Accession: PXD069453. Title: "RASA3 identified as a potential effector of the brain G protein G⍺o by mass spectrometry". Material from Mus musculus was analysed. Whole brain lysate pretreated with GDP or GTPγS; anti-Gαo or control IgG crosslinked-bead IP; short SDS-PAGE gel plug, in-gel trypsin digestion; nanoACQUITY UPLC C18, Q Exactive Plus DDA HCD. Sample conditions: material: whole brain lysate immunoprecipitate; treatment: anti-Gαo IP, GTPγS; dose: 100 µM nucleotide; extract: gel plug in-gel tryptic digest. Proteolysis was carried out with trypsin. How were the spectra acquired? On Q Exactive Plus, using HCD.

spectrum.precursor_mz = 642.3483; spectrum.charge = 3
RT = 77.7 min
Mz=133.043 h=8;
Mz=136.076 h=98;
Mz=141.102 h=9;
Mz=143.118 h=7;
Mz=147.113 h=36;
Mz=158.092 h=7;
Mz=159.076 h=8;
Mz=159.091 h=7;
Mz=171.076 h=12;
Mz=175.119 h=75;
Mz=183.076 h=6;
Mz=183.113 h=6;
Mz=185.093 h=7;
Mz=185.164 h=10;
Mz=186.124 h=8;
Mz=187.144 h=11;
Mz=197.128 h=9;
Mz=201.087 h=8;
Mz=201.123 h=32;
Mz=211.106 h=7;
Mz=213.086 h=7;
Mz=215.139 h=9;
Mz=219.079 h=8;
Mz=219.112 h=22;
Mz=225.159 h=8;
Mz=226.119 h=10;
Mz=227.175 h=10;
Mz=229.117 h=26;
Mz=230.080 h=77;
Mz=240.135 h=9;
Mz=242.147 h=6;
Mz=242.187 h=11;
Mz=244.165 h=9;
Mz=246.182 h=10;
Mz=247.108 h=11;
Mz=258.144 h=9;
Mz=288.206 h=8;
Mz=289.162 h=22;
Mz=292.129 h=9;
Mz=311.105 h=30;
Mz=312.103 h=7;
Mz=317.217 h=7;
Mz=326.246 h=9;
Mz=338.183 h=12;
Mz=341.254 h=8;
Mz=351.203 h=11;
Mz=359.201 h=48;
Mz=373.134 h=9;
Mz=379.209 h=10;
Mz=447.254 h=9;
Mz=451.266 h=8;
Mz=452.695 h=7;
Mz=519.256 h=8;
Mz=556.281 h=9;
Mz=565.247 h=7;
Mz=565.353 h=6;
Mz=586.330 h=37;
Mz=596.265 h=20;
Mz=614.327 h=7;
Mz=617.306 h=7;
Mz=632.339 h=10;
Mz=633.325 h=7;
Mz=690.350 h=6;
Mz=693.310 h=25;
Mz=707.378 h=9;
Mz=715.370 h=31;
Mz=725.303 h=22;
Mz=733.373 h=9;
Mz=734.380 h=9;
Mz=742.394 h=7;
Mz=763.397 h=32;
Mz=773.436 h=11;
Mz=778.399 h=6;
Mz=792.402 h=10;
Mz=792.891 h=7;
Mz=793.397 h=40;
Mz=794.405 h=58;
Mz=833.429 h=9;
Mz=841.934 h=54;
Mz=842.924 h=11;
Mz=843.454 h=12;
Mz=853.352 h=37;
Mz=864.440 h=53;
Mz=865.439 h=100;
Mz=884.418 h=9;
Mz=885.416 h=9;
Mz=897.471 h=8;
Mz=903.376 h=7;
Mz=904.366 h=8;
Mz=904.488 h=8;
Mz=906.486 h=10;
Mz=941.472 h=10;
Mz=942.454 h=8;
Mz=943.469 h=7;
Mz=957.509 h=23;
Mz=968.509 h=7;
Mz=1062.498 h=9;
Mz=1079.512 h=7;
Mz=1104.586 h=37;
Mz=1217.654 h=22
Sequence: IKVDNHLFNKENLPSR with an M+1 precursor (good)
Calculated monoisotopic mass: 1923.0326 Da | Intensity explained: 25% | Source protein: Phosphatidylinositol 5-phosphate 4-kinase type-2 beta (Pip4k2b, Q80XI4) | Taxon: Mus musculus | Neutral mass: 1924.023 Da (M+1 peak)
Peak assignments: {"y1-NH3": 158.092, "y1": 175.119, "b2-NH3": 225.159, "b2": 242.187, "b3": 341.254, "y3": 359.201, "internal FNKE": 519.256, "y5": 586.330, "b6-NH3": 690.350, "b6": 707.378, "y6": 715.370, "y13²⁺": 792.402, "y14-NH3²⁺": 833.429, "y14²⁺": 841.934, "y7": 843.454, "y15-NH3²⁺": 897.471, "y8": 957.509, "y9": 1104.586, "y10": 1217.654}